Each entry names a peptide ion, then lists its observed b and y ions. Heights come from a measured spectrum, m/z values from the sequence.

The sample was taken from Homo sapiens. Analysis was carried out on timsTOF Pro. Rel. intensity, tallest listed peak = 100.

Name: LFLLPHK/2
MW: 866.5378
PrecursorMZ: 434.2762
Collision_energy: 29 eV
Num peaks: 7
261.160 13 b2
284.172 15 y2
374.244 24 b3
381.224 100 y3
494.309 22 y4
607.393 46 y5
754.461 58 y6

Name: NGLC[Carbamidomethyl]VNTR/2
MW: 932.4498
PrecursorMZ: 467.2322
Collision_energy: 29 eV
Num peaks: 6
285.156 29 b3
390.210 100 y3
489.278 62 y4
649.309 99 y5
762.393 26 y6
819.414 38 y7

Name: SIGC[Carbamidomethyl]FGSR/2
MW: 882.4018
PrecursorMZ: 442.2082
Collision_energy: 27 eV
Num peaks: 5
319.172 32 y3
466.241 8 y4
626.271 17 y5
683.293 100 y6
796.377 13 y7

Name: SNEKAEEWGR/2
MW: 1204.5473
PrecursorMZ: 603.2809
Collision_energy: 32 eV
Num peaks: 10
418.220 80 y3
530.257 30 b5
547.262 59 y4
659.299 76 b6
676.305 90 y5
747.342 100 y6
788.342 50 b7
875.437 74 y7
1004.480 92 y8
1118.522 34 y9

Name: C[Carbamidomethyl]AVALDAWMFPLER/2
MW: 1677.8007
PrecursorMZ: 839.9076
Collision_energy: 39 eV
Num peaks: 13
304.162 55 y2
331.143 100 b3
402.181 53 b4
515.265 46 b5
630.292 71 b6
661.367 14 y5
792.407 43 y6
887.408 35 b8
978.487 46 y7
1049.524 71 y8
1164.551 51 y9
1277.635 80 y10
1348.672 49 y11

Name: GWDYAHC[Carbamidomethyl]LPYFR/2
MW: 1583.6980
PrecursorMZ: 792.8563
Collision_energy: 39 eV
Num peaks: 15
244.108 100 b2
359.135 93 b3
485.251 61 y3
582.303 60 y4
593.235 98 b5
695.388 43 y5
730.294 63 b6
855.418 92 y6
890.325 24 b7
992.477 61 y7
1003.409 49 b8
1063.514 52 y8
1226.578 76 y9
1341.604 69 y10
1410.594 45 b11

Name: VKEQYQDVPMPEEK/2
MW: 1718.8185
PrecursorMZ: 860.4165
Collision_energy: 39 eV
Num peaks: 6
357.213 100 b3
502.251 44 y4
633.291 57 y5
730.344 78 y6
990.489 58 b8
1235.561 17 y10

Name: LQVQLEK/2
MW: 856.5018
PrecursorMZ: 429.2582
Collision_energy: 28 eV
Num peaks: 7
242.150 49 b2
341.218 38 b3
389.239 100 y3
469.277 31 b4
517.298 37 y4
616.366 75 y5
744.425 29 y6

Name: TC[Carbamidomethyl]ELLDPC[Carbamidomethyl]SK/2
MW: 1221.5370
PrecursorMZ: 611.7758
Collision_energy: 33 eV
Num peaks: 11
262.086 50 b2
391.128 36 b3
394.175 43 y3
491.228 68 y4
504.212 31 b4
606.255 100 y5
617.296 42 b5
719.339 98 y6
732.323 46 b6
832.423 36 y7
961.466 5 y8